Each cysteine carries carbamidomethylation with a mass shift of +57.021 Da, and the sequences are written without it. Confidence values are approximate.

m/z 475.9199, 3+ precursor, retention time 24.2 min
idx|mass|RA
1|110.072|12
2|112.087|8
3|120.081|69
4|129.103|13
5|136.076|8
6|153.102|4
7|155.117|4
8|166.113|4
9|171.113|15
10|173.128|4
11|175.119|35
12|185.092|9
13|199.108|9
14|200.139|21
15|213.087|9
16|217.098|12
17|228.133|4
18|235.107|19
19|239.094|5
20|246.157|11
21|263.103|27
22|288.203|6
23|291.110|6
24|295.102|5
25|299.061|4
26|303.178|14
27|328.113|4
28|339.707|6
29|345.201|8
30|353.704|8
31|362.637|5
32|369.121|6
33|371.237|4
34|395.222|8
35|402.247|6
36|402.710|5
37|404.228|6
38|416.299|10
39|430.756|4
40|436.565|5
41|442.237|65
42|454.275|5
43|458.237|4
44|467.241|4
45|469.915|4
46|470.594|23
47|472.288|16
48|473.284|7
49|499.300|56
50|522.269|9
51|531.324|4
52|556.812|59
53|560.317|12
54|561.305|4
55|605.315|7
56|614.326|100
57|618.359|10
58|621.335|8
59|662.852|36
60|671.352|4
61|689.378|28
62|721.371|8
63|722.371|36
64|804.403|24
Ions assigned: y1+ at 175.119; y2+ at 303.178; y3+ at 402.247; y4+ at 499.300; y10++ at 556.812; y11++ at 614.326; y12++ at 662.852; y12+++ at 442.237; b2+ at 199.108; a2+ at 171.113; prec-H2O+++ at 469.915; int. PDD at 328.113; int. TRL at 371.237; imm R-NH3 at 112.087
Interpretation: TPDDGATRLPVQR, 0.99
PTMs: none | Theoretical neutral mass: 1424.7372 Da | Precursor mass error: +0.5 ppm | Explained intensity: 44% | Protein: Methyltransferase type 12 (FRAAL1908, Q0RPH5) | Taxon: Frankia alni | Precursor neutral mass: 1424.738 Da | Residues the ladder does not order: D4-L9

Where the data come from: The sample was sourced from Frankia alni ACN14a. The enzyme used for digestion was trypsin. Measured on Q Exactive.